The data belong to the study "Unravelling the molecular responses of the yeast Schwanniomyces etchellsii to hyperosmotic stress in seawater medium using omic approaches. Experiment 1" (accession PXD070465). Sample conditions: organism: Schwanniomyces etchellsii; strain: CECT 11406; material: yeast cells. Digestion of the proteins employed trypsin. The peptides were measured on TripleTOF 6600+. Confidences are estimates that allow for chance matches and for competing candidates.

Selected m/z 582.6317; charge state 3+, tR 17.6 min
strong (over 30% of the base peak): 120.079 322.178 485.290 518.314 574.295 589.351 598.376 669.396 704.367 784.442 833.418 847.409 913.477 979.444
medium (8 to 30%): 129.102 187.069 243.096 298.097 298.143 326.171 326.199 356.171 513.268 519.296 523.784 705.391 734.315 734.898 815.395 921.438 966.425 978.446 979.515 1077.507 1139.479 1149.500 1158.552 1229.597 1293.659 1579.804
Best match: RQTVIADEEDAPVFR, probability 99%
Chemical formula: C75H120N22O26
Monoisotopic mass: 1744.8744 Da
Intensity explained: 59%
Cleavages seen: 8 of 14
Stretches of unproven order: R1-V4, P12-R15
Fragment matches:
120.079 → immonium F
326.199 → b6-H2O^2
485.290 → b4
518.314 → y4
589.351 → y5
598.376 → b5
669.396 → b6
704.367 → y6
784.442 → b7
815.395 → y7-H2O
833.418 → y7
913.477 → b8
1077.507 → y9